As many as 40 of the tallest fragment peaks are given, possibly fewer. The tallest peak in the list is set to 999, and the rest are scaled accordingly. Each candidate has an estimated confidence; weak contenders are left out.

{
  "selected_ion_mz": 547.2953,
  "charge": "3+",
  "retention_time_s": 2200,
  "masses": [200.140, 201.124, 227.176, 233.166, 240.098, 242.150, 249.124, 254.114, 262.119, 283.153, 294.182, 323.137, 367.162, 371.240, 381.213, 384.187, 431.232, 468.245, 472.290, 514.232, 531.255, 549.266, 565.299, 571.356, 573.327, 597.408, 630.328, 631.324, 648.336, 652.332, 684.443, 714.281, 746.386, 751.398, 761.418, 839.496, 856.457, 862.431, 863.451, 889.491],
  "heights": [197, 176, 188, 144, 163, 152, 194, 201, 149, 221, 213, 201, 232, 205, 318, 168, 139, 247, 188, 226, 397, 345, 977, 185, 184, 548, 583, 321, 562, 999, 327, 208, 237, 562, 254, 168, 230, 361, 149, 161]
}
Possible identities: {"[Carbamidomethyl]-ESKFVLQVSPSSFK": 0.50, "ESK[Carbamidomethyl]FVLQVSPSSFK": 0.15, "E[Carbamidomethyl]SKFVLQVSPSSFK": 0.05}
Neutral mass: 1638.864 Da
Assigned peaks, assuming the first: 294.182 y2; 381.213 y3; 468.245 y4; 565.299 y5; 283.153 y5++; 652.332 y6; 751.398 y7; 549.266 b4; 648.336 b5; 761.418 b6; 862.431 y8-NH3; 384.187 b3-H2O; 531.255 b4-H2O; 242.150 int(LQ)

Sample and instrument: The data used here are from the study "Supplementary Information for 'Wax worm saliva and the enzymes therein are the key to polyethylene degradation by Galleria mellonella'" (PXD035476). The material is from Galleria mellonella. The study asks whether wax worm (Galleria mellonella larva) saliva and its enzymes oxidize and depolymerize polyethylene. Saliva proteins were profiled by shotgun proteomics, and fractions from size exclusion and ion exchange chromatography were analysed to narrow down candidate oxidases. The sample: material: saliva; time: larva; medium: beeswax. Protein digestion was performed with trypsin. Spectra were acquired on Q Exactive HF.